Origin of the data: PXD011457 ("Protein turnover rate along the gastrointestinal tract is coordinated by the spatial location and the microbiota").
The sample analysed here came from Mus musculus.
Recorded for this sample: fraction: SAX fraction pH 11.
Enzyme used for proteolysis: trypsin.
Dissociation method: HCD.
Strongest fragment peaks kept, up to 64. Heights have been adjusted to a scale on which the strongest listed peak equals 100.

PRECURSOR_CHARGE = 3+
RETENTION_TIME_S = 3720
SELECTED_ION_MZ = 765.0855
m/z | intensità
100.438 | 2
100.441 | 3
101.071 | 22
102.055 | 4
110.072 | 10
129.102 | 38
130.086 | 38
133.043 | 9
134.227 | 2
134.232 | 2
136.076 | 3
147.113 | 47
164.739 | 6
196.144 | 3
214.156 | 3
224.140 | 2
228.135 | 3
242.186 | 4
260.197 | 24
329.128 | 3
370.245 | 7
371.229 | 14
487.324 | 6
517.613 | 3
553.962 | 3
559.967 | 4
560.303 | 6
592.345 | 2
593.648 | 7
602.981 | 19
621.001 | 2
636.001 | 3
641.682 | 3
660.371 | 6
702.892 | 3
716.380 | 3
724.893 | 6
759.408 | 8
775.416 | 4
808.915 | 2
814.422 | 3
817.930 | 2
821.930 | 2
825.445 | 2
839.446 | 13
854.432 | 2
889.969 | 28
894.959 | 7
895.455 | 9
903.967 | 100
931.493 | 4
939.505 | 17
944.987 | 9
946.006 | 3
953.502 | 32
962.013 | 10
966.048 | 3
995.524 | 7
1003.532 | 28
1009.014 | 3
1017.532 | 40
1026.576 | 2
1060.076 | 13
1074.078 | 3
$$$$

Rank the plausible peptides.
VSC(+57.02)PRTLIVRHETQEVQIK [99%]

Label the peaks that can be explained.
Imm-Q 101.071, Imm-E 102.055, Imm-H 110.072, y1-H2O 129.102, y1-NH3 130.086, Imm-C(cam) 133.043, y1 147.113, internal VQ 228.135, y2-H2O 242.186, y2 260.197, b3-H2O 329.128, y3-H2O 370.245, y3-NH3 371.229, y4 487.324, b11^2+ 660.371, b12-NH3^2+ 716.380, b12^2+ 724.893, parent-NH3^3+ 759.408, b13^2+ 775.416, b7 814.422, b14^2+ 839.446, b15-H2O^2+ 894.959, b15-NH3^2+ 895.455, b15^2+ 903.967, b16-NH3^2+ 944.987, b16^2+ 953.502, b17-NH3^2+ 1009.014, b17^2+ 1017.532, b9 1026.576, b18^2+ 1074.078

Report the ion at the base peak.
Peak m/z 903.967 -> b15^2+: the first 15 residues (VSCPRTLIVRHETQE), charge 2+.

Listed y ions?
y1, y2 and y4.